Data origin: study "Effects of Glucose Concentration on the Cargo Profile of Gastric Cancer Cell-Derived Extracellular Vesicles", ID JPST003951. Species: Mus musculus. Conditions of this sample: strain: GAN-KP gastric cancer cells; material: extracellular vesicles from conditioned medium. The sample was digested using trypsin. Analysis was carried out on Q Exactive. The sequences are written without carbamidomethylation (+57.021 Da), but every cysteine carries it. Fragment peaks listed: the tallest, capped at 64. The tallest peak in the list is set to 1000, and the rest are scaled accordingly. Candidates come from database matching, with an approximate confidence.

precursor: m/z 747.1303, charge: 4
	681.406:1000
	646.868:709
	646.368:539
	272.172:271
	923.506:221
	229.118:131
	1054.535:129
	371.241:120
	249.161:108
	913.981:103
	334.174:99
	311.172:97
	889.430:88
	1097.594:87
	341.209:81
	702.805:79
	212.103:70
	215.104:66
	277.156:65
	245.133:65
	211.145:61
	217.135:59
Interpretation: AVYLGELSHDQDVVEYIMNQPNVVPR, 60%
Neutral mass: 2984.492 Da
Labelled peaks:
* 681.406 = y6
* 272.172 = y2
* 923.506 = y8
* 229.118 = int. VE
* 1054.535 = y9
* 371.241 = y3
* 249.161 = int. YL-CO
* 334.174 = b3
* 311.172 = int. PNV
* 341.209 = y6²⁺
* 212.103 = int. PN
* 215.104 = int. DV
* 277.156 = int. YL
* 245.133 = int. IM
* 217.135 = int. IM-CO